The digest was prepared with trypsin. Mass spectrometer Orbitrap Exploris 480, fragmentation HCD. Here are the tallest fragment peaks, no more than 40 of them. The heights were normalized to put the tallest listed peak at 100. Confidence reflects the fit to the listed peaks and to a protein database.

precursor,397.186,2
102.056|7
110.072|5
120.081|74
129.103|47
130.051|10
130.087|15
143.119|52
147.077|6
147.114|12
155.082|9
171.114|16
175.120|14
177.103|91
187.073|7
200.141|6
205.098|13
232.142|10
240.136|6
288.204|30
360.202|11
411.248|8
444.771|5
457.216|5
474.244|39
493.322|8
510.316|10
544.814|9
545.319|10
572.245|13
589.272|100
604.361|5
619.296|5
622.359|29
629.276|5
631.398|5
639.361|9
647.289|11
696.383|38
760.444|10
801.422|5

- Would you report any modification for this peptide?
  Modifications to report: none.

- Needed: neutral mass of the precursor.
  792.357 Da; that is (m/z − 1.00728) times 2.

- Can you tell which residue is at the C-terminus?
  Arginine, R.

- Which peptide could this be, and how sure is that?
  1. GFDNQGR (prob. 99%)

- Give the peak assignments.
  imm F at 120.081, y1 at 175.120, a2 at 177.103, b2 at 205.098, y2 at 232.142, y3 at 360.202, y4-NH3 at 457.216, y4 at 474.244, y5-NH3 at 572.245, y5 at 589.272

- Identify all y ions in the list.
  y1, y2, y3, y4 and y5.

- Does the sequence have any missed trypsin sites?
  No.